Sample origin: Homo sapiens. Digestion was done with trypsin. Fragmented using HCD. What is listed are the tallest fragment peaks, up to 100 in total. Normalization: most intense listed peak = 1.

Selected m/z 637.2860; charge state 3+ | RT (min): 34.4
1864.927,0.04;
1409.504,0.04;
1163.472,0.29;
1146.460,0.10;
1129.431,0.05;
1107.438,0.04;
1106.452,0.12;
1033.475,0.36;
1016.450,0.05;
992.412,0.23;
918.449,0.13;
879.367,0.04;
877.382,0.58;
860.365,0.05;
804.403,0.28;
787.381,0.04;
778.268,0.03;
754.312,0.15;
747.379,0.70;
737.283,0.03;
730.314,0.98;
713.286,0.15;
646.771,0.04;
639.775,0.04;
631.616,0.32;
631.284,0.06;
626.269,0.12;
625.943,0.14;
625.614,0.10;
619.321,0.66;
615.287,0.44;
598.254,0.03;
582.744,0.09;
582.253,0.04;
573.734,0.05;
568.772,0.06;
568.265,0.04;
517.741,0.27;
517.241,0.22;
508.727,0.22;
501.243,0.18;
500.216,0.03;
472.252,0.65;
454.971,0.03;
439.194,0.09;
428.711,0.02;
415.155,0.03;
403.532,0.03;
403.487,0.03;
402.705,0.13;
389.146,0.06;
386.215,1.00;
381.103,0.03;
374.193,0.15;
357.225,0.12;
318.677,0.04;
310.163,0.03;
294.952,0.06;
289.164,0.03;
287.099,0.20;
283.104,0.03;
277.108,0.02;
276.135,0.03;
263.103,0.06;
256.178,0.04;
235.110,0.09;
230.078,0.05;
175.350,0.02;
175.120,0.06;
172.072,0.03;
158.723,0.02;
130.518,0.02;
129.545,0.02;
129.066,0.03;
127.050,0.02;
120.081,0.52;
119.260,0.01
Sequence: RVTDFQGNDFDNDPNR (99%)
Chemical formula: C79H116N26O30
Calculated monoisotopic mass: 1908.8351 Da
Error: +0.6 ppm
Matched intensity: 86%
Backbone bonds with an ion: 14 of 15
Species: Homo sapiens
Observed mass: 1908.836 Da
Stretches of unproven order: R1-V2
Assigned peaks: 120.081 is F immonium, 172.072 is internal GN, 175.120 is y_1, 230.078 is internal ND, 235.110 is internal DF-CO, 256.178 is b_2, 263.103 is internal DF, 276.135 is internal FQ, 287.099 is internal GND, 289.164 is y_2, 310.163 is b_5++, 357.225 is b_3, 374.193 is b_6++, 386.215 is y_3, 402.705 is b_7++, 439.194 is y_7++, 472.252 is b_4, 501.243 is y_4, 508.727 is b_9-NH3++, 517.241 is b_9++, 517.741 is b_9++ M+1, 573.734 is y_10-NH3++, 598.254 is y_5-NH3, 615.287 is y_5, 619.321 is b_5, 631.284 is precursor-H2O+++, 631.616 is precursor-NH3+++, 639.775 is b_11-NH3++, 713.286 is y_6-NH3, 730.314 is y_6, 747.379 is b_6, 754.312 is b_13-NH3++, 787.381 is b_7-NH3, 804.403 is b_7, 877.382 is y_7, 918.449 is b_8, 992.412 is y_8, 1016.450 is b_9-NH3, 1033.475 is b_9, 1106.452 is y_9, 1163.472 is y_10